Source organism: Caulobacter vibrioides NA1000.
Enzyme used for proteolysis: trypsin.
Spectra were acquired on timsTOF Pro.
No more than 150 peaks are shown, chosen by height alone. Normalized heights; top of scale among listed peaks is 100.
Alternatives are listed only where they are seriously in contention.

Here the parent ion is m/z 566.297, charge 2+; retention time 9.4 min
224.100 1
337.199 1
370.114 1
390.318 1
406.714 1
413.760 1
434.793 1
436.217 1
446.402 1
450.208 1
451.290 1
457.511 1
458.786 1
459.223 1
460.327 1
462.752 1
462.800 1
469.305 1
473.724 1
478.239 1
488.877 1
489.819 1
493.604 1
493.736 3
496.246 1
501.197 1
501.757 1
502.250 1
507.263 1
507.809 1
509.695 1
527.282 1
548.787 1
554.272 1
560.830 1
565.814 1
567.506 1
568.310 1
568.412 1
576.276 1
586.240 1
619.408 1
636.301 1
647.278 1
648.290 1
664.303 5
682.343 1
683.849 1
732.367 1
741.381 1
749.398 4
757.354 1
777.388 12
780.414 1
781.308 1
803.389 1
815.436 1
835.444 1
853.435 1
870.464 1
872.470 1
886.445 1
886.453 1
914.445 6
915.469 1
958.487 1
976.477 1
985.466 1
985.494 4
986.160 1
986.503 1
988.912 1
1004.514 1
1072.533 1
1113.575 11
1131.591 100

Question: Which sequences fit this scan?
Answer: RYASGELHAK (0.99)

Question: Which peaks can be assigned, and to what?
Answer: 741.38 y7, 406.71 y8++, 478.24 b4, 664.30 b6, 777.39 b7, 914.45 b8, 337.20 y3-H2O, 647.28 b6-NH3, 886.45 a8, 1131.59 precursor